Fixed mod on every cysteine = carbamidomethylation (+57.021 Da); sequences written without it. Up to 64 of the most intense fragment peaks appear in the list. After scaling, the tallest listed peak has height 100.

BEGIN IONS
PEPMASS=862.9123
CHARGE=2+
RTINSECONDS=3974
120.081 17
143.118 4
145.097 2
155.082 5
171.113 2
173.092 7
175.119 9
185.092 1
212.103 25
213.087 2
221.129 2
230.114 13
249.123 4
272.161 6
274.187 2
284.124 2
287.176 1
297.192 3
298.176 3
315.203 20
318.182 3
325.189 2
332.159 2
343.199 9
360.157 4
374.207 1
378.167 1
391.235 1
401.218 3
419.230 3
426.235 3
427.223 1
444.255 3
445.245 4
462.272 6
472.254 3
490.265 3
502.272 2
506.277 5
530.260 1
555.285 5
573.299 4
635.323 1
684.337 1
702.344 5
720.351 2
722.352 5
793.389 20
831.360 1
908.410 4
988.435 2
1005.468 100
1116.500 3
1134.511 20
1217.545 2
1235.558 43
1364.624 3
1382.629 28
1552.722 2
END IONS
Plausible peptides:
- ATGLFTEPDASETMVR | very high
PTMs: none
Chemical formula: C73H117N19O27S
Calculated monoisotopic mass: 1723.8087 Da
Bonds covered: 13 of 15
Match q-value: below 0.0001
Residues whose order the peaks leave open: A1-T2, T13-M14
Annotated peaks:
m/z 1005.468: y9
m/z 1235.558: y11
m/z 1382.629: y12
m/z 212.103: b3-H2O
m/z 1134.511: y10
m/z 315.203: a4
m/z 793.389: y7
m/z 120.081: immonium F
m/z 230.114: b3
m/z 175.119: y1
m/z 343.199: b4
m/z 173.092: b2
m/z 272.161: TGL internal
m/z 462.272: a5
m/z 702.344: b7-H2O
m/z 155.082: b2-H2O
m/z 722.352: y6
m/z 506.277: y4
m/z 360.157: FTE-H2O internal
m/z 143.118: GL-CO internal
m/z 249.123: FT internal
m/z 908.410: y8
m/z 573.299: b6-H2O
m/z 472.254: b5-H2O
m/z 1116.500: y10-H2O
m/z 490.265: b5
m/z 1364.624: y12-H2O
m/z 419.230: TGLF internal
m/z 318.182: GLF internal
m/z 145.097: a2
m/z 171.113: GL internal
m/z 284.124: PDA internal
m/z 274.187: y2
m/z 325.189: b4-H2O
m/z 1552.722: y14
m/z 720.351: b7
m/z 1217.545: y11-H2O
m/z 221.129: FT-CO internal
m/z 213.087: PD internal
m/z 988.435: y9-NH3
m/z 378.167: FTE internal
m/z 635.323: y5
m/z 185.092: PD-CO internal

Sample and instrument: Sample: Microbacterium sp. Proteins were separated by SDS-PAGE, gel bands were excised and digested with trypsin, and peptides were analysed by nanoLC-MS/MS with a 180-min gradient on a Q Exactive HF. Sample conditions: strain: HG3. Proteolysis was carried out with trypsin. Instrument = Q Exactive HF.